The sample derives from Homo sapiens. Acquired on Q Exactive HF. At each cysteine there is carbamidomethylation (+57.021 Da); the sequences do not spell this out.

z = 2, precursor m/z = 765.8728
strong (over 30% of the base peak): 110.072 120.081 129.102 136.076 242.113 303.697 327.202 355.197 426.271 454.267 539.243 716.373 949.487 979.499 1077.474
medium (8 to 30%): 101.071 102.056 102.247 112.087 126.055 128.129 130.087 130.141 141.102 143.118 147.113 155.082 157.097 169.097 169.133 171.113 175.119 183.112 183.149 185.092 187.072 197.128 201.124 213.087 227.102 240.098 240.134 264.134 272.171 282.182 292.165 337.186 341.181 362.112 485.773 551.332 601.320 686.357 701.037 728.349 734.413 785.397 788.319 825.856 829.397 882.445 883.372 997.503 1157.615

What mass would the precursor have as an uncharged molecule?
In daltons, 1529.731, from (m/z − 1.00728) × 2.

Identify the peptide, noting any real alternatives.
1. SPGLVPPS(+79.97)PEFAPR	99%

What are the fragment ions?
102.06 Imm-E; 112.09 Imm-R-17; 120.08 Imm-F; 157.10 a2; 175.12 y1; 185.09 b2; 242.11 b3; 272.17 y2; 327.20 a4; 337.19 b4-18; 355.20 b4; 362.11 int. PPS(+79.97); 426.27 a5; 454.27 b5; 539.24 y9(2+); 716.37 y6; 785.40 y7-98; 882.45 y8-98; 883.37 y7; 979.50 y9-98; 1077.47 y9

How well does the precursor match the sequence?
+2.0 ppm, based on a calculated m/z of 765.8712.

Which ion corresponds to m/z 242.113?
The ion at m/z 242.113 is b3, corresponding to the first 3 residues (SPG), charge 1+.